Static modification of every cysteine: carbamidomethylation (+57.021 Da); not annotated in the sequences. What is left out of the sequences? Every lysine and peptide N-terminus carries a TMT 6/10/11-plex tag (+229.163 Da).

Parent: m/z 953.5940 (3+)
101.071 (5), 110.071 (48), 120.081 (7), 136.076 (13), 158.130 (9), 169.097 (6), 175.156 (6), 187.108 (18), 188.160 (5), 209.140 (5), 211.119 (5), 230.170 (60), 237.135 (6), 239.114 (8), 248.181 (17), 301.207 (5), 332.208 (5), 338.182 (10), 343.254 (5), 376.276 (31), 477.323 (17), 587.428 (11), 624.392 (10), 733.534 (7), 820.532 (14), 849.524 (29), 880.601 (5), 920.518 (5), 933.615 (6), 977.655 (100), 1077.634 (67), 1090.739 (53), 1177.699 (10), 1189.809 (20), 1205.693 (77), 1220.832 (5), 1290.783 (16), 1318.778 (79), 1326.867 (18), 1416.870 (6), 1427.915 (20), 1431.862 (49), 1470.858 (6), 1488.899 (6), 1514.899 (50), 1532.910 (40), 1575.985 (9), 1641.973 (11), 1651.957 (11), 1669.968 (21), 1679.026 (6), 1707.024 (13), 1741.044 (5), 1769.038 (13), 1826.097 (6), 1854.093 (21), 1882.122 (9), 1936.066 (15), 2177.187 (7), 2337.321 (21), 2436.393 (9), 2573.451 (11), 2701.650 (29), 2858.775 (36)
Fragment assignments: {"376.276": "y1", "733.534": "y2", "880.601": "y3", "977.655": "y4", "1090.739": "y5", "1189.809": "y6", "1326.867": "y7", "1427.915": "y8", "587.428": "b1", "849.524": "b3", "1077.634": "b5", "1205.693": "b6", "1318.778": "b7", "1431.862": "b8", "1532.910": "b9", "1669.968": "b10", "1769.038": "b11", "1882.122": "b12", "1514.899": "b9-H2O", "1651.957": "b10-H2O", "1177.699": "a6", "1290.783": "a7", "1641.973": "a10", "1741.044": "a11", "2858.775": "precursor", "209.140": "HV-CO internal", "211.119": "TH-CO internal", "237.135": "HV internal", "239.114": "TH internal", "338.182": "THV internal", "101.071": "immonium Q", "110.071": "immonium H", "120.081": "immonium F", "230.170": "whole tag"}
Matches:
* KFDLDQLITHVLPFKK (prob. 0.99)
PTMs: only the fixed ones | Theoretical neutral mass: 2857.7605 Da | Precursor error: -0.1 ppm | Share of listed intensity explained: 75% | Backbone bonds with an ion: 13 of 15 | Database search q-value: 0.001 | Source protein: All-trans-retinol dehydrogenase [NAD(+)] ADH7 (ADH7, P40394) | Protein's organism: Homo sapiens | Residues the ladder does not order: F2-D3, L4-D5

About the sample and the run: Derived from Homo sapiens. Experimental condition: material: esophageal biopsy; multiplexed: Barrett's esophagus, paired adjacent normal and non-Barrett's control biopsies. Protease for the digest: trypsin. Which instrument? Q Exactive HF-X. Where isotope peaks gave a fragment's charge, it was converted to its singly charged m/z.